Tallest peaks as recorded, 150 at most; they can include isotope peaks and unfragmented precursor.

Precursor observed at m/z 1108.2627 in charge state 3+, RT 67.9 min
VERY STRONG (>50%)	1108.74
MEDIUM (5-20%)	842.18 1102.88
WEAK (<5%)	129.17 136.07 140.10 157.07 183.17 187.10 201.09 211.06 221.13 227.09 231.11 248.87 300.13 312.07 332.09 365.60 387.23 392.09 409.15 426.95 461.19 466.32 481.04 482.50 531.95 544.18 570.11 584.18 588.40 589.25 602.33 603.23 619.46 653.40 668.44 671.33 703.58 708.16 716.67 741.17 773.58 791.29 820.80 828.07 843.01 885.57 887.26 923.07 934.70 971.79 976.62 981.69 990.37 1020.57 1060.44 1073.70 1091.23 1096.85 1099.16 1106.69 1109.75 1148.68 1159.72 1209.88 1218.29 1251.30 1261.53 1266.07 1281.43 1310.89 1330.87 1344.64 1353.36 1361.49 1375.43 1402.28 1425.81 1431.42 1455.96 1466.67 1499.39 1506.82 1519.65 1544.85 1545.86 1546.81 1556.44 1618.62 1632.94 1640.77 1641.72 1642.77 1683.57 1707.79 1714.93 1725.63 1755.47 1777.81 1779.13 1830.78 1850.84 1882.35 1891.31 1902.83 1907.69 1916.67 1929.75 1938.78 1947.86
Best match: RASAGPVPGAVVIAEGLHPSLPSPTGNSTPLGTSK (0.90)
Precursor error: -0.6 ppm | Explained intensity: 18% | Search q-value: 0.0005 | From protein: TBC1 domain family member 10B (Tbc1d10b, Q8BHL3) | Neutral mass: 3321.766 Da | Order taken from the database: R1-G9, A10-V11, V12-I13, A14-E15, G16-L17, P19-S23, P24-S28, P30-L31, G32-K35
Explained peaks: 211.06 = b2-NH3; 392.09 = y4; 482.50 = b11^2; 588.40 = b13^2; 602.33 = y6; 703.58 = y7; 773.58 = b17^2; 842.18 = b18^2; 981.69 = b21-H2O^2; 1073.70 = b23-H2O^2; 1159.72 = y12; 1266.07 = y26^2; 1310.89 = b28^2; 1361.49 = b29^2; 1466.67 = b31^2; 1545.86 = b17; 1546.81 = b17 M+1; 1640.77 = y17; 1641.72 = y17 M+1; 1777.81 = y18; 1947.86 = y20

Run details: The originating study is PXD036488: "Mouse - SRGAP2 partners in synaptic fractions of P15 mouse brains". Taxonomy: Mus musculus. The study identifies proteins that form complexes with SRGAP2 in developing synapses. Conditions of this sample: strain: Swiss; material: brain synaptic membrane fraction; time: postnatal day 15; extract: co-immunoprecipitation, on-bead tryptic digest. The proteins underwent trypsin digestion. Instrument: Orbitrap Fusion, HCD. Expect fragment mass errors of up to 0.5 m/z.